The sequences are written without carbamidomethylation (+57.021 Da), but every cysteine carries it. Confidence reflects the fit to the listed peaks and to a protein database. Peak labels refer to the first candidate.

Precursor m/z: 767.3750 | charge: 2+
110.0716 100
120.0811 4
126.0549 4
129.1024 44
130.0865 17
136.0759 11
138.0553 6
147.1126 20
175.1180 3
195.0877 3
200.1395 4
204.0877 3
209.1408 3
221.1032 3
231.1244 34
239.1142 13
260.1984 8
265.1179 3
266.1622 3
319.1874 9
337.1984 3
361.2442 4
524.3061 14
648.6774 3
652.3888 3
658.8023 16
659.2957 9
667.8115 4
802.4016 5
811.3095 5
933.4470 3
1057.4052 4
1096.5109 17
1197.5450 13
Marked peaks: y1 +K (147.1126); y2 +I (260.1984); y3 +T (361.2442); y4 +Y (524.3061); y6 +YD (802.4016); y7 +M (933.4470); y8 +Y (1096.5109); y9 +T (1197.5450); y10^2+ +H (667.8115); b2 +AK (200.1395); b3 +H (337.1984); y1-18 (129.1024); y1-17 (130.0865); y10-18^2+ (658.8023); y10-17^2+ (659.2957); b3-18 (319.1874); int. HT-18 (221.1032); int. HT (239.1142); int. TY (265.1179); int. KH (266.1622); immonium H (110.0716); immonium Y (136.0759)
Hits:
1) AKHTYMYDYTIK, 99%
Precursor error: +1.4 ppm
Explained intensity: 81%
From protein: Vitellogenin domain-containing protein (DPMN_192633, A0A9D4BFA6)
Species: Dreissena polymorpha
Order not shown by the fragments: A1-K2, Y7-D8

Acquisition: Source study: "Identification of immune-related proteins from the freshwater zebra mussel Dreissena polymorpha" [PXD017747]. Source species: Dreissena polymorpha. The proteins had been digested by trypsin. The instrument used was Q Exactive HF.